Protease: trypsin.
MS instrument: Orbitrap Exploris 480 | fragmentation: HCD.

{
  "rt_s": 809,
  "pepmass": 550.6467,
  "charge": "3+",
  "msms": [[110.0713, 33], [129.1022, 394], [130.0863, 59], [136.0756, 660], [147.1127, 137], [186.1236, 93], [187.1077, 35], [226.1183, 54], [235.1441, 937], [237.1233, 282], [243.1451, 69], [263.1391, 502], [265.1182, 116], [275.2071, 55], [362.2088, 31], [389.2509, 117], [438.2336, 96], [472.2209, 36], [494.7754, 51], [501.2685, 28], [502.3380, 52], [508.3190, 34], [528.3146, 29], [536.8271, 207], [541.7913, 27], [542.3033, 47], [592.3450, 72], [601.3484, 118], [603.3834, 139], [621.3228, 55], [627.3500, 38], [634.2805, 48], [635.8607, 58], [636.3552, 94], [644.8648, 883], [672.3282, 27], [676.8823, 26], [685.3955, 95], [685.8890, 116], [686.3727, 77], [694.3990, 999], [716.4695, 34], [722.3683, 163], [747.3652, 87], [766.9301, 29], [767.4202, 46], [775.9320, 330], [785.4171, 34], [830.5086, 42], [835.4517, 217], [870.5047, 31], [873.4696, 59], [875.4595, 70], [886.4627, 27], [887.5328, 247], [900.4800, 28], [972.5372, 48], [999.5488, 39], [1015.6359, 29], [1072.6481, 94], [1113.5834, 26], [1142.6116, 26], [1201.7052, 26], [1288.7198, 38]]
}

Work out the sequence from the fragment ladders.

The 3+ precursor at m/z 550.6467 corresponds to a neutral mass of 1648.918 Da.

y series, read from the C-terminus, starting from water plus a proton (19.018):
y1 147.1127: +128.0949 = K
y2 275.2071: +128.0944 = K
y3 389.2509: +114.0438 = N
y4 502.3380: +113.0871 = L/I
y5 603.3834: +101.0454 = T
y6 716.4695: +113.0861 = L/I
y7 830.5086: +114.0391 = N
y8 887.5328: +57.0242 = G
y9 1015.6359: +128.1031 = K
y10 1072.6481: +57.0122 = G
y12 1288.7198: +216.0717 = a gap (could be D + T, or E + S, in either order)
Delta (MH+ - last y): 361.21 = an unread stretch

Reading from the N-terminal end, the b series starts at a proton (1.007):
b2 263.1391: +262.1318 = a gap (could be V + Y, in either order)
b3 362.2088: +99.0697 = V

That gives [262.1318 Da]V[216.0717 Da]GKGNLTLNKK; these steps do not settle the rest. L stands for leucine or isoleucine, which have the same mass.

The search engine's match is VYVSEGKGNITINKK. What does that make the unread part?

262.1318: VY, 262.132 by calculation
216.0717: SE, 216.075 by calculation
Whole peptide: calculated 1648.915 Da, measured 1648.918.

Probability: 99%
What each peak is: y13++ (694.3990); a2 (235.1441); y12++ (644.8648); Y immonium (136.0756); b2 (263.1391); y1-H2O (129.1022); y14++ (775.9320); y8 (887.5328); y10++ (536.8271); y5 (603.3834); y1 (147.1127); y11++ (601.3484); y3 (389.2509); y13-NH3++ (685.8890); y13-H2O++ (685.3955); y12-NH3++ (636.3552); y10 (1072.6481); internal GK (186.1236); y11-H2O++ (592.3450); internal NK (243.1451); y1-NH3 (130.0863); y12-H2O++ (635.8607); y2 (275.2071); y4 (502.3380); y14-NH3++ (767.4202); y7 (830.5086); y12 (1288.7198); internal VS (187.1077); y6 (716.4695); y9++ (508.3190); y8-NH3 (870.5047); b3 (362.2088); y10-NH3++ (528.3146); y9 (1015.6359); y14-H2O++ (766.9301)